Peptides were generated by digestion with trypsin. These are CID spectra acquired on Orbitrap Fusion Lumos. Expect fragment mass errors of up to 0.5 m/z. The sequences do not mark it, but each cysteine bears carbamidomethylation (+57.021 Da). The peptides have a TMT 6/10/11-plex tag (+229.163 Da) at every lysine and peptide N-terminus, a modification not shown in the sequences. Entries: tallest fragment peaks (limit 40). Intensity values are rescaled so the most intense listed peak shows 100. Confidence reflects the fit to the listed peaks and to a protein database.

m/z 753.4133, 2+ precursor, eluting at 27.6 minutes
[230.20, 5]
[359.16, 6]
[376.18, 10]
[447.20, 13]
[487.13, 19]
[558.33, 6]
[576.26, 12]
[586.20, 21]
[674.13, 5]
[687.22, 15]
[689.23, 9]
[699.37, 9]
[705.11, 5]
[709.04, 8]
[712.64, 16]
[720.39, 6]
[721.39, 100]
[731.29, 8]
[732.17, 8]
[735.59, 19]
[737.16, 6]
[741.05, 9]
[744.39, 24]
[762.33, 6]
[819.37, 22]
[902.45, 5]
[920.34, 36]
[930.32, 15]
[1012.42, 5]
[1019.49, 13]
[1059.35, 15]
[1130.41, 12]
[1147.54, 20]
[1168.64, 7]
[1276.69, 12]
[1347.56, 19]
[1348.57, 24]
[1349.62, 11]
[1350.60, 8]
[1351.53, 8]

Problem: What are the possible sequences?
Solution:
1. EGAVTGGEEAK | high

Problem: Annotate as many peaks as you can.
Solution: 376.18 is y1; 447.20 is y2; 576.26 is y3; 705.11 is y4; 762.33 is y5; 819.37 is y6; 920.34 is y7; 1019.49 is y8; 1147.54 is y10; 487.13 is b3; 586.20 is b4; 687.22 is b5; 930.32 is b8; 1059.35 is b9; 1130.41 is b10

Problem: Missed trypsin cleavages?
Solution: No missed cleavages.

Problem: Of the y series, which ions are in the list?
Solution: y1, y2, y3, y4, y5, y6, y7, y8 and y10.

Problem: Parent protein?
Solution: Down syndrome cell adhesion molecule (CHD2, A0A0B8RW01), residues 1328 to 1338.

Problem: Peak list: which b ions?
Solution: b3, b4, b5, b8, b9 and b10.